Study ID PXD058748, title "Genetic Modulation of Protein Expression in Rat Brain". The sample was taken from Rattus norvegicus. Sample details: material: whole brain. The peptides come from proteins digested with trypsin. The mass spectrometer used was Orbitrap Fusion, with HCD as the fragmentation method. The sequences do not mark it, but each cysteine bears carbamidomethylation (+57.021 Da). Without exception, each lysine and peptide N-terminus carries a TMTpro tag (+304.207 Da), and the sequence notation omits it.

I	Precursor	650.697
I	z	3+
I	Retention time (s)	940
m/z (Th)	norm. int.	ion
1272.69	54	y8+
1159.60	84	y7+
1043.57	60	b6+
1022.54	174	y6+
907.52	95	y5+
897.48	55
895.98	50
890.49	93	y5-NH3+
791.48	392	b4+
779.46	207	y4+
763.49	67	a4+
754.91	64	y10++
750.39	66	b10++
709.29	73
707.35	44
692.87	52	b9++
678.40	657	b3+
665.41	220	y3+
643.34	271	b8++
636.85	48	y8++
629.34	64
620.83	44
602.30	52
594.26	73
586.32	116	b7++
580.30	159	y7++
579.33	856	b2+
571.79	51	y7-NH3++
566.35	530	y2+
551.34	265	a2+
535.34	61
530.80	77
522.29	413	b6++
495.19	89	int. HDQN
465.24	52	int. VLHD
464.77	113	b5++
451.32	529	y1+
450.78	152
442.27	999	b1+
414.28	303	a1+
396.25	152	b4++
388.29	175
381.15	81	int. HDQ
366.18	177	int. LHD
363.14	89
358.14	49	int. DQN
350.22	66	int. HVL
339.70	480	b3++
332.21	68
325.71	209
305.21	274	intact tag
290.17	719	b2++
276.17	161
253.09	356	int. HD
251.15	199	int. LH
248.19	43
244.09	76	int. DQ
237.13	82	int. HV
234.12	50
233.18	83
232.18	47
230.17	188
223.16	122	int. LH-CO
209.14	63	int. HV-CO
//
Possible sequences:
  HHVLHDQNVDK | firm
Chemical formula: C73[13C]14H138N22[15N]4O24
Calculated monoisotopic mass: 1949.0728 Da
Explained intensity: 84%
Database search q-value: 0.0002